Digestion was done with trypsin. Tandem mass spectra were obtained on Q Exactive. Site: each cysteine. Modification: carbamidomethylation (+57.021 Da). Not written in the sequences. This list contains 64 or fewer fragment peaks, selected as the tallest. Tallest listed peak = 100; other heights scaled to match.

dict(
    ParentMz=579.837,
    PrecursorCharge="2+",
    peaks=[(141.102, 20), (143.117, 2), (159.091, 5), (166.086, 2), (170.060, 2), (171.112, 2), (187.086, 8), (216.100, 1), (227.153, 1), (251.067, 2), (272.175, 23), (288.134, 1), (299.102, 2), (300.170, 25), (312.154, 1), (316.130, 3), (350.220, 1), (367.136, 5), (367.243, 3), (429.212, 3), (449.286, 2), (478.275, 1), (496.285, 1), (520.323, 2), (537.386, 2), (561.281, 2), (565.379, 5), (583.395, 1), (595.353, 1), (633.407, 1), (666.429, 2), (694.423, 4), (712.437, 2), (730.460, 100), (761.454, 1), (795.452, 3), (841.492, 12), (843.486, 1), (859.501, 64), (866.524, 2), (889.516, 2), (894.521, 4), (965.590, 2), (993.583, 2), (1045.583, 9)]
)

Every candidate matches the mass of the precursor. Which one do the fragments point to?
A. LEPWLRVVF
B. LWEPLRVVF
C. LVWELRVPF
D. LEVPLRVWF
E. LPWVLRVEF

B = LWEPLRVVF. The b and y ions that match come to 7 for A, 11 for B, 3 for C, 3 for D and 4 for E.

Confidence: secure
Fragment assignments: y1 +F (166.086), y4 +RVV (520.323), y5 +L (633.407), y6 +P (730.460), y7 +E (859.501), y8 +W (1045.583), b2 +LW (300.170), b3 +E (429.212), b6 +PLR (795.452), b7 +V (894.521), b8 +V (993.583), y7-H2O (841.492), a2 (272.175), a7 (866.524), a8 (965.590), WE-CO internal (288.134), WE internal (316.130), PLR internal (367.243), EPLR internal (496.285), PLRVV internal (565.379), W immonium (159.091)